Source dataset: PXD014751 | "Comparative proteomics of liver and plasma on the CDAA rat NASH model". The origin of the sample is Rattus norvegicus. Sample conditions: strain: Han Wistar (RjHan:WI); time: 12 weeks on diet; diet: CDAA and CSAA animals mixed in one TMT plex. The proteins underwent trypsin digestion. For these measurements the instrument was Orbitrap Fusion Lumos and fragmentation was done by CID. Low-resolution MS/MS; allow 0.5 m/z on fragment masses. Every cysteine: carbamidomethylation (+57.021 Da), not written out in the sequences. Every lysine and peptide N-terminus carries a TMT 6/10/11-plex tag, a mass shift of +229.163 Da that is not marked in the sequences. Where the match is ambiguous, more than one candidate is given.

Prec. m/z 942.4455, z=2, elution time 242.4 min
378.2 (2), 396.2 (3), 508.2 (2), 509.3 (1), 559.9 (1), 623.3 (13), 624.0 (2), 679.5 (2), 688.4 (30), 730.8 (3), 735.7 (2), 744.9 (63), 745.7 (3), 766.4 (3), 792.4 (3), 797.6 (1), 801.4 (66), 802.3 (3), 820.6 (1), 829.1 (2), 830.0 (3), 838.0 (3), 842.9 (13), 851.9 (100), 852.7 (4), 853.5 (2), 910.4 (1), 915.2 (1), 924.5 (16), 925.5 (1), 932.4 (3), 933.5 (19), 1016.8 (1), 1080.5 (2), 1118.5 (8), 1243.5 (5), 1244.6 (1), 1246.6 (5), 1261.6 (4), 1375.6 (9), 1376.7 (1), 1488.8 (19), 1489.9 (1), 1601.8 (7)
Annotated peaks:
396.2  y3
766.4  y6
1261.6  y10
623.3  b3
932.4  b6
1118.5  b7
1246.6  b8
1375.6  b9
1488.8  b10
1601.8  b11
378.2  y3-H2O
1243.5  y10-H2O
933.5  precursor-H2O^2+
1489.9  b10 isotope
First choice: YDDPPDWQEILTY, confident
Modifications: only the fixed ones | Elemental formula: C85[13C]4H123N16[15N]O28 | Error: -3.4 ppm | Intensity explained: 23% | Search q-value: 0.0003 | Protein match: ATP-binding cassette sub-family E member 1 (Abce1, A6IYH8) | Protein positions: 134-146 | Organism: Rattus norvegicus | Specificity: one end was not made by the enzyme | Order taken from the database: Y1-D3, P4-D6, T12-Y13